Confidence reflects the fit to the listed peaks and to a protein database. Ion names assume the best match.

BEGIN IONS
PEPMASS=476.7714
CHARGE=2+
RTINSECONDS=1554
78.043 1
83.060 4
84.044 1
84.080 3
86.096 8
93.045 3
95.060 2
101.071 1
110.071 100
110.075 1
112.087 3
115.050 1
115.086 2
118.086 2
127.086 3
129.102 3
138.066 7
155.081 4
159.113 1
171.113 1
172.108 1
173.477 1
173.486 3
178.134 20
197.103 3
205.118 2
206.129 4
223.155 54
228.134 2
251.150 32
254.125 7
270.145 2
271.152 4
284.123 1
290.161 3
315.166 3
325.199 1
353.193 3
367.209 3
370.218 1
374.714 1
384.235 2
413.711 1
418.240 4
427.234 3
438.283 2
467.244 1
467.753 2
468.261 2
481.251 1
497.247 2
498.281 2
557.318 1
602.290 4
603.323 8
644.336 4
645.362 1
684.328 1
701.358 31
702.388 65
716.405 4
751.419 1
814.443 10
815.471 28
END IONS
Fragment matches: 84.044 is imm Q-NH3, 86.096 is imm L/I, 101.071 is imm Q, 110.071 is imm H, 112.087 is imm R-NH3, 115.050 is int. GG, 118.086 is y1, 171.113 is int. IG, 205.118 is y2, 223.155 is a2, 228.134 is int. VQ, 251.150 is b2, 271.152 is int. GGR, 290.161 is b3-H2O, 315.166 is y3-H2O, 370.218 is int. GGRV, 374.714 is b7²⁺, 384.235 is int. RVQ, 468.261 is p-NH3²⁺, 645.362 is y6, 702.388 is y7, 815.471 is y8
Rank 1: HIGGRVQSV, almost certain, 98%
Elemental formula: C40H69N15O12
Precursor error: +3.4 ppm
Explained intensity: 66%
Cleavages seen: 5 of 8
Protein: Spermine oxidase (SMOX, Q9NWM0)
Species: Homo sapiens
Probably co-isolated: HLGPEGRSV, charge 2, m/z 476.25; its peaks: 418.240 is y4, 644.336 is y6, 701.358 is y7, 814.443 is y8

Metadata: The sample under study is from Homo sapiens. Sample conditions: run type: fraction series; strain: SK-N-MC expressing HLA-A*02:01; material: cells; health: Ewing sarcoma; treatment: interferon gamma; dose: 100 IU/mL; time: 24 h; extract: HLA class I peptides (bb7.2 immunoprecipitation); fraction: 1. These peptides were analyzed without prior protease digestion. For these measurements the instrument was Orbitrap Fusion and fragmentation was done by HCD.